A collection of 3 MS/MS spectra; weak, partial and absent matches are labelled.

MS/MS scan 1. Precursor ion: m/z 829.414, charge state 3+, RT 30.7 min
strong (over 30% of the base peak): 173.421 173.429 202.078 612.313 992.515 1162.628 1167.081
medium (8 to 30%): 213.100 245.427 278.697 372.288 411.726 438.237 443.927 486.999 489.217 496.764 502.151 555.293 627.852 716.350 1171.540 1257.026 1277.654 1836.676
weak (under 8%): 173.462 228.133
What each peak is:
| m/z | ion |
|---|---|
| 555.293 | y5 |
| 612.313 | y6 |
| 411.726 | y8(2+) |
| 992.515 | y10 |
| 496.764 | y10(2+) |
| 1162.628 | y12 |
| 438.237 | internal P(+15.99)GPIG |
Putative peptide: GPP(+15.99)GSAGSP(+15.99)GKDGLNGLP(+15.99)GPIGP(+15.99)P(+15.99)GPR
Estimated confidence: very weak
Close rivals: GPP(+15.99)GSAGSP(+15.99)GKDGLNGLP(+15.99)GPIGPP(+15.99)GP(+15.99)R, very weak
Localization is not certain.
Neutral mass: 2485.220 Da

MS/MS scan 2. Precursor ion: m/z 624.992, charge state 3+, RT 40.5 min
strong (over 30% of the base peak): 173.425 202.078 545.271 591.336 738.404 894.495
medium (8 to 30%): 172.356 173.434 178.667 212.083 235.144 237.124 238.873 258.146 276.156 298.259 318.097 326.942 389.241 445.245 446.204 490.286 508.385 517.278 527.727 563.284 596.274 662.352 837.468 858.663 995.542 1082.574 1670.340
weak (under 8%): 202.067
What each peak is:
| m/z | ion |
|---|---|
| 276.156 | y2 |
| 389.241 | y3 |
| 490.286 | y4 |
| 591.336 | y5 |
| 738.404 | y6 |
| 837.468 | y7 |
| 894.495 | y8 |
| 995.542 | y9 |
| 1082.574 | y10 |
| 563.284 | b6 |
| 662.352 | b7 |
| 258.146 | y2-18 |
| 446.204 | b5-18 |
| 545.271 | b6-18 |
Putative peptide: AGATYVVESTGVFTTIEK
Estimated confidence: very strong
Close rivals: none
Modified residues: none | Chemical formula: C84H133N19O29 | Intensity explained: 53% | Bond coverage: 11 of 17 | Neutral mass: 1871.954 Da

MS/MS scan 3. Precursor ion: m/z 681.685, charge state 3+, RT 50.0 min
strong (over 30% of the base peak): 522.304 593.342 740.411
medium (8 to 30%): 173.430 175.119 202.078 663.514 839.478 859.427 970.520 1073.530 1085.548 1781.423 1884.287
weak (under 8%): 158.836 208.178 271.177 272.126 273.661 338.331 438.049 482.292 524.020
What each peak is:
| m/z | ion |
|---|---|
| 175.119 | y1 |
| 522.304 | y4 |
| 593.342 | y5 |
| 740.411 | y6 |
| 839.478 | y7 |
| 970.520 | y8 |
| 1085.548 | y9 |
| 859.427 | b8 |
| 1073.530 | b10 |
| 271.177 | y2-17 |
| 272.126 | internal GVD |
Putative peptide: LQFGVEQGVDMVFASFIR
Estimated confidence: strong
Close rivals: none
Modified residues: none | Chemical formula: C94H143N23O26S | Intensity explained: 73% | Bond coverage: 8 of 17 | Neutral mass: 2042.033 Da

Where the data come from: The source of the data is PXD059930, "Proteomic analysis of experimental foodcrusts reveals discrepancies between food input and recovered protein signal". Peptides were produced with trypsin as the protease. Precursors were fragmented using HCD; instrument: Orbitrap Fusion.